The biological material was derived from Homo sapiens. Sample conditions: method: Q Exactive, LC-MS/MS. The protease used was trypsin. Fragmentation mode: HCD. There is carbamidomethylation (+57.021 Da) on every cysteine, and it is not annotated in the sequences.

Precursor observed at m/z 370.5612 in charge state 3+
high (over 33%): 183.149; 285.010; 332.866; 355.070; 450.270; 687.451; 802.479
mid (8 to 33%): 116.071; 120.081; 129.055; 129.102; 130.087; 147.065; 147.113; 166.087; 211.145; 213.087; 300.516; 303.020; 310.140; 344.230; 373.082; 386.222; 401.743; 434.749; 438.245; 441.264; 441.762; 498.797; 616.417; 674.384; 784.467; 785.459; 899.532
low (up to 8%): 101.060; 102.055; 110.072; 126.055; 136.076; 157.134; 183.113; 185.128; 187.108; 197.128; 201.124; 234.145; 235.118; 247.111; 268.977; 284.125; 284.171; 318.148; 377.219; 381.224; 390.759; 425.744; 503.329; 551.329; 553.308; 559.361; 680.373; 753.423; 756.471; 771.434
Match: LPPN(deam)ALRISK
Confidence in the match: confident
PTMs: deamidation on N4 | Elemental formula: C50H88N14O14 | Explained intensity: 59% | Cleavages seen: 8 of 9 | Taxon: Homo sapiens
Peak annotations: 147.113 (y1); 234.145 (y2); 503.329 (y4); 616.417 (y5); 687.451 (y6); 344.230 (y6^2); 802.479 (y7); 401.743 (y7^2); 899.532 (y8); 450.270 (y8^2); 300.516 (y8^3); 498.797 (y9^2); 332.866 (y9^3); 211.145 (b2); 129.102 (y1-18); 130.087 (y1-17); 784.467 (y7-18); 785.459 (y7-17); 441.264 (y8-18^2); 183.149 (a2); 157.134 (internal-AL-28); 183.113 (internal-IS-18); 185.128 (internal-AL); 201.124 (internal-IS); 213.087 (internal-PN(deam)); 284.125 (internal-PN(deam)A); 310.140 (internal-PPN(deam)); 553.308 (internal-PN(deam)ALR)